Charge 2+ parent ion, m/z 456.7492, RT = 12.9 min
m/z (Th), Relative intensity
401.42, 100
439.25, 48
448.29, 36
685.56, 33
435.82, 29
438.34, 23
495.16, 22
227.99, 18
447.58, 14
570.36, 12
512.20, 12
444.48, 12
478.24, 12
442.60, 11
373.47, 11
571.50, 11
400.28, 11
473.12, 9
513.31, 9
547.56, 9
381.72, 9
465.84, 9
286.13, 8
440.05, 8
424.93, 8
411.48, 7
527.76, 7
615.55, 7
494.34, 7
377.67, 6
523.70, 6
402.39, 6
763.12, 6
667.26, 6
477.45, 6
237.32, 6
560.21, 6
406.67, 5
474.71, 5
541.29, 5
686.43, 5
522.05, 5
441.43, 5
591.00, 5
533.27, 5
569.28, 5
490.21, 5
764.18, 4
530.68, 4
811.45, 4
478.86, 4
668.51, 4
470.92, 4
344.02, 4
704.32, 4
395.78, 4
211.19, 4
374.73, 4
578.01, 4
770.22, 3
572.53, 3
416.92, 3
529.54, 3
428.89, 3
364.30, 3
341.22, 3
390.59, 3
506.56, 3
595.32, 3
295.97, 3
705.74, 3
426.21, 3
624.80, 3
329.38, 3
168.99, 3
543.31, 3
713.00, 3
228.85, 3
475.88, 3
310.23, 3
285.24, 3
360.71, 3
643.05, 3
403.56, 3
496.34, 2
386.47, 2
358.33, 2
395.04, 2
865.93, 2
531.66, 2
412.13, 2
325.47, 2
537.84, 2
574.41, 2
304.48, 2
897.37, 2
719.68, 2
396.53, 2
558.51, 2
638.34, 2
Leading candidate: LNNGIPER (95%)
Monoisotopic mass: 911.4825 Da
Error: +1.5 ppm
Bonds covered: 3 of 7
Protein's organism: Acetobacterium wieringae
Neutral mass: 911.484 Da
Order not fixed by the main ion series: N3-I5, P6-R8
Assigned peaks: 401.42 (y3) | 685.56 (y6) | 400.28 (y7^2) | 512.20 (b5) | 211.19 (b2-NH3) | 402.39 (y3+i) | 686.43 (y6+i)

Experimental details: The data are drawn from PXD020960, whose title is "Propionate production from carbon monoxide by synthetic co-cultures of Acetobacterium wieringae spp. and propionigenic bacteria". The study's record names Acetobacterium wieringae and Anaerotignum neopropionicum DSM 3847. Sample conditions: strain: Acetobacterium wieringae strain JM + Anaerotignum neopropionicum DSM 3847; material: cell pellet; treatment: carbon monoxide with 20 mM acetate; medium: basal medium with 1 mM formate, 0.1 g/L yeast extract, 20 mM acetate, CO/N2/CO2 (50:30:20) headspace; time: day 4; extract: SDS lysate, in-gel trypsin digest; fraction: gel slice 2. Proteolytic enzyme: trypsin. Data were collected with CID fragmentation on LTQ Orbitrap. Expect fragment mass errors of up to 0.5 m/z.